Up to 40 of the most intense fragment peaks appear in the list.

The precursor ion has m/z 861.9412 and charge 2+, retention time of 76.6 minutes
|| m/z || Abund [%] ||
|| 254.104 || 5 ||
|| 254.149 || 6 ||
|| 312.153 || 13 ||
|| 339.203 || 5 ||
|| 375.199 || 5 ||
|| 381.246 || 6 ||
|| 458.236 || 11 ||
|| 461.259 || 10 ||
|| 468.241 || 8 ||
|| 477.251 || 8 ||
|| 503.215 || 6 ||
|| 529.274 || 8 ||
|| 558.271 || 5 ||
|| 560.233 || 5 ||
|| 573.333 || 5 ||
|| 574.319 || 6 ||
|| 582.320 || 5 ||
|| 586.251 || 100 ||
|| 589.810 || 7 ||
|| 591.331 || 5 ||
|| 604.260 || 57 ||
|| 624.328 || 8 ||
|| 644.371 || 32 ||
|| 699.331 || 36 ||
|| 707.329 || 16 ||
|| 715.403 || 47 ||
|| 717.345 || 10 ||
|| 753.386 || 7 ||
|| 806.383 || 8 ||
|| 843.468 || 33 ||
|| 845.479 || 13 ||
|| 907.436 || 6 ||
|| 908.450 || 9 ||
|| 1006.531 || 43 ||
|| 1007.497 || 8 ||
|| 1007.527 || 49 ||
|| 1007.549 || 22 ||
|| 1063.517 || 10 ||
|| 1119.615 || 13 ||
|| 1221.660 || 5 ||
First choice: (pyro)-QYDLTIYQAAINAGAK
Confidence in the match: 0.90
Mods: cyclisation to pyroglutamate on the N-terminus
Precursor error: +3.1 ppm
Intensity explained: 65%
Backbone bonds with an ion: 7 of 15
Protein match: beta-glucosidase (SAMN05444388_101370, A0A1M5GE14)
Protein positions: 251-266
Organism: Flavobacterium johnsoniae
Precursor neutral mass: 1721.868 Da
Fragment matches: b4+ = 503.215, y6+ = 573.333, b5-H2O+ = 586.251, b5+ = 604.260, y7+ = 644.371, b6-H2O+ = 699.331, y8+ = 715.403, b6+ = 717.345, y9+ = 843.468, y10+ = 1006.531, y10+ 13C = 1007.527, y11+ = 1119.615

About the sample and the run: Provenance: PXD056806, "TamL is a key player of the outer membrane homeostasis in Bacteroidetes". Source species: Flavobacterium johnsoniae. Experimental condition: medium: CYE medium. Proteins were cut into peptides with trypsin. The instrument used was timsTOF Pro.